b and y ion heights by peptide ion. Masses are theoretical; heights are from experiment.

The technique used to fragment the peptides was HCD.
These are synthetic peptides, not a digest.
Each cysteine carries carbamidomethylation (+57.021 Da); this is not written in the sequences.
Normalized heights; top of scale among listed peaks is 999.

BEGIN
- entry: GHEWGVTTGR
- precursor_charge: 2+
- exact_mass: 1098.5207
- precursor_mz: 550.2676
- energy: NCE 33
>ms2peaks
175.119, 50 "y1"
195.088, 999 "b2"
232.140, 20 "y2"
324.130, 569 "b3"
333.188, 30 "y3"
434.236, 120 "y4"
510.210, 40 "b4"
521.757, 110 "y9^2"
567.231, 30 "b5"
590.326, 460 "y6"
666.299, 40 "b6"
776.405, 729 "y7"
905.448, 779 "y8"
END

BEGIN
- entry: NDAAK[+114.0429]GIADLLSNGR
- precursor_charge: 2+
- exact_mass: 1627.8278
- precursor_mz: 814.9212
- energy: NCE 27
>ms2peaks
175.119, 80 "y1"
230.077, 150 "b2"
232.140, 60 "y2"
301.114, 230 "b3"
372.151, 110 "b4"
433.215, 160 "y4"
614.289, 220 "b5"
629.349, 120 "y11^2"
659.383, 90 "y6"
700.386, 230 "y13^2"
757.900, 260 "y14^2"
774.410, 160 "y7"
784.395, 210 "b7"
845.448, 500 "y8"
855.432, 100 "b8"
958.532, 190 "y9"
970.459, 70 "b9"
1015.553, 999 "y10"
1196.627, 100 "b11"
1257.691, 160 "y11"
1328.728, 110 "y12"
END

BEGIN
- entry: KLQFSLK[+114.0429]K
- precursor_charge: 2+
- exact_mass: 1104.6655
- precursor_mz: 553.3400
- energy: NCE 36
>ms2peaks
147.113, 327 "y1"
242.186, 231 "b2"
370.245, 134 "b3"
389.251, 999 "y2"
502.335, 250 "y3"
517.313, 58 "b4"
589.367, 480 "y4"
604.345, 96 "b5"
717.429, 154 "b6"
736.435, 692 "y5"
864.494, 403 "y6"
959.567, 58 "b7"
977.578, 557 "y7"
END

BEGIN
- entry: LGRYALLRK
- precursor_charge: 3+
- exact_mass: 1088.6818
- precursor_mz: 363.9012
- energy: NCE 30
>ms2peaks
147.113, 20 "y1"
208.653, 10 "y3^2"
265.195, 20 "y4^2"
281.161, 10 "b5^2"
303.214, 40 "y2"
327.214, 30 "b3"
416.298, 210 "y3"
460.295, 20 "y7^2"
488.806, 999 "y8^2"
490.277, 20 "b4"
529.382, 100 "y4"
561.314, 150 "b5"
600.419, 30 "y5"
674.398, 50 "b6"
763.482, 30 "y6"
END

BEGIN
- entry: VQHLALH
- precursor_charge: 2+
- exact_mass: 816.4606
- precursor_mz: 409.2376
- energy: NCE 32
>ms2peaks
156.077, 999 "y1"
228.134, 130 "b2"
269.161, 190 "y2"
295.674, 340 "y5^2"
340.198, 370 "y3"
365.193, 210 "b3"
453.282, 330 "y4"
478.277, 50 "b4"
549.314, 40 "b5"
590.341, 280 "y5"
END

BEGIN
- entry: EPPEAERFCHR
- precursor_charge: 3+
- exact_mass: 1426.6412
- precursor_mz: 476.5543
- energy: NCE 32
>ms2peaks
175.119, 90 "y1"
227.103, 40 "b2"
388.193, 40 "y5^2"
452.714, 40 "y6^2"
488.233, 210 "y7^2"
552.754, 220 "y8^2"
601.280, 999 "y9^2"
619.277, 20 "y4"
END

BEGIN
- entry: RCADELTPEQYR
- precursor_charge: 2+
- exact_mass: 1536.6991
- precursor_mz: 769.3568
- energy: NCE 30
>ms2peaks
175.119, 370 "y1"
466.241, 340 "y3"
503.203, 999 "b4"
632.246, 220 "b5"
692.336, 210 "y5"
745.330, 70 "b6"
793.384, 80 "y6"
846.377, 410 "b7"
906.468, 200 "y7"
1035.510, 929 "y8"
1072.473, 260 "b9"
1200.531, 150 "b10"
1381.605, 220 "y11"
END

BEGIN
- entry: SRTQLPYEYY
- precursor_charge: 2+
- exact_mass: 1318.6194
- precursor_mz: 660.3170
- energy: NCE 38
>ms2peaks
182.081, 375 "y1"
244.140, 54 "b2"
293.669, 36 "b5^2"
342.195, 107 "b6^2"
345.145, 214 "y2"
345.188, 36 "b3"
473.247, 285 "b4"
586.331, 642 "b5"
683.383, 36 "b6"
846.447, 321 "b7"
975.489, 999 "b8"
1138.553, 54 "b9"
END